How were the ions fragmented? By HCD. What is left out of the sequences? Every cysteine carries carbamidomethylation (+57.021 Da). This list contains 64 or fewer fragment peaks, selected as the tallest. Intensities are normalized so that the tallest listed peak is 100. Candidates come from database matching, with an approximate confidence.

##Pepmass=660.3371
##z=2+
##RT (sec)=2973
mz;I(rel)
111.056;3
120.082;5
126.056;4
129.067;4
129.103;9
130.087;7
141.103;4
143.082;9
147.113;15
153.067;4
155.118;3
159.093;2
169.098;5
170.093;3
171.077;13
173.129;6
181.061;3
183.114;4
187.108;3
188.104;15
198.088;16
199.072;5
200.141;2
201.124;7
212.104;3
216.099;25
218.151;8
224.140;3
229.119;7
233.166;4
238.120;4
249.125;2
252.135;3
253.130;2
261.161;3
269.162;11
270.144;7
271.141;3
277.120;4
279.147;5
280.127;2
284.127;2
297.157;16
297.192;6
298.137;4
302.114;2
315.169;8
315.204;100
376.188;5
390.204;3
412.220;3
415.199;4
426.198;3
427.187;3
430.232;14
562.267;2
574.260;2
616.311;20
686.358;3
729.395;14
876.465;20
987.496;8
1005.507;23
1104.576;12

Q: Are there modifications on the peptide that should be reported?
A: No.

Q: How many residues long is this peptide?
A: Residue count: 11.

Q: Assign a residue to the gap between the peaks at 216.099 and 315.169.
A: Here the gap is 99.070, a match for valine (V) with its residue mass of 99.068.

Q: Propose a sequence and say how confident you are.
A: NTVEFLWDPAK
Probability correct: 99%
Also possible: none

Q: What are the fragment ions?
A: 120.08 [Imm-F], 129.10 [y1-H2O], 130.09 [y1-NH3], 141.10 [internal-PA-CO], 147.11 [y1], 159.09 [Imm-W], 169.10 [internal-PA], 188.10 [a2], 198.09 [b2-H2O], 199.07 [b2-NH3], 200.14 [y2-H2O], 201.12 [y2-NH3], 216.10 [b2], 218.15 [y2], 229.12 [internal-VE], 233.17 [internal-FL-CO], 249.13 [internal-EF-CO], 261.16 [internal-FL], 277.12 [internal-EF], 284.13 [internal-DPA], 297.16 [b3-H2O], 297.19 [y3-H2O], 302.11 [internal-WD], 315.17 [b3], 315.20 [y3], 376.19 [internal-VEF], 390.20 [internal-EFL], 412.22 [y4-H2O], 415.20 [internal-LWD], 426.20 [b4-H2O], 427.19 [b4-NH3], 430.23 [y4], 562.27 [internal-FLWD], 616.31 [y5], 686.36 [b6-H2O], 729.40 [y6], 876.47 [y7], 987.50 [y8-H2O], 1005.51 [y8], 1104.58 [y9]

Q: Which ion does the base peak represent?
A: That's y3 at m/z 315.204, in other words the last 3 residues (PAK), charge 1+.